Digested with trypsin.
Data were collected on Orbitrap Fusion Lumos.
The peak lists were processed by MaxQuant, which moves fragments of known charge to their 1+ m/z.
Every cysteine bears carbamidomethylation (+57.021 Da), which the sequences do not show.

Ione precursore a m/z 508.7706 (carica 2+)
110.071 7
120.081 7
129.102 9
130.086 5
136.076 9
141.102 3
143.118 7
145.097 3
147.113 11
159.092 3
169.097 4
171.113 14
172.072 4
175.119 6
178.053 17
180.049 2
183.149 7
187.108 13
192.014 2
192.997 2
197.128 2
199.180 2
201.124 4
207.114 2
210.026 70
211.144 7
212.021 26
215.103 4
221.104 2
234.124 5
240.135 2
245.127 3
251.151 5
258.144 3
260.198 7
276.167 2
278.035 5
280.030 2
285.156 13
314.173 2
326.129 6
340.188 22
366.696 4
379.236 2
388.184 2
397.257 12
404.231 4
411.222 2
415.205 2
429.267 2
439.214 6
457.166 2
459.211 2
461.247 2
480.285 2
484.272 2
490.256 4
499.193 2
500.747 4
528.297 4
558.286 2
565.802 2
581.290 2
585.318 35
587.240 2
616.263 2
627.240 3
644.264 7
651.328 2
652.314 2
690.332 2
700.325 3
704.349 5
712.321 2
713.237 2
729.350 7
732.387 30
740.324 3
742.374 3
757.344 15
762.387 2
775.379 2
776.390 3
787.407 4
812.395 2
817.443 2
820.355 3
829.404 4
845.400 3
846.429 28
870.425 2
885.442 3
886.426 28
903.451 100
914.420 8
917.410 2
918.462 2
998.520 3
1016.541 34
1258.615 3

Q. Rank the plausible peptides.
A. IGNFGMHLK, 99%

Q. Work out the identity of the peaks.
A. 903.451 [y8]; 585.318 [y5]; 1016.541 [parent]; 732.387 [y6]; 846.429 [y7]; 886.426 [y8-NH3]; 757.344 [b7]; 171.113 [b2]; 285.156 [b3]; 397.257 [y3]; 147.113 [y1]; 129.102 [y1-H2O]; 110.071 [H immonium]; 729.350 [a7]; 143.118 [a2]; 260.198 [y2]; 120.081 [F immonium]; 326.129 [int GMH]; 439.214 [int GMHL]; 130.086 [y1-NH3]; 251.151 [int HL]; 172.072 [int GN]; 528.297 [y4]; 366.696 [y6^2+]; 829.404 [y7-NH3]; 740.324 [b7-NH3]; 870.425 [b8]

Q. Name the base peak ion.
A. mz=903.451; ion=y8; description=the last 8 residues (GNFGMHLK), charge 1+

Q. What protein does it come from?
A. TNF receptor-associated factor 6 (TRAF6, Q9Y4K3, Homo sapiens), residues 357 to 365; number of other genes with the same peptide: 1.

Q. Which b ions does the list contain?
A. b2, b3, b7 and b8.

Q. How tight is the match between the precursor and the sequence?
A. The theoretical m/z is 508.7709, which gives an error of -0.7 ppm.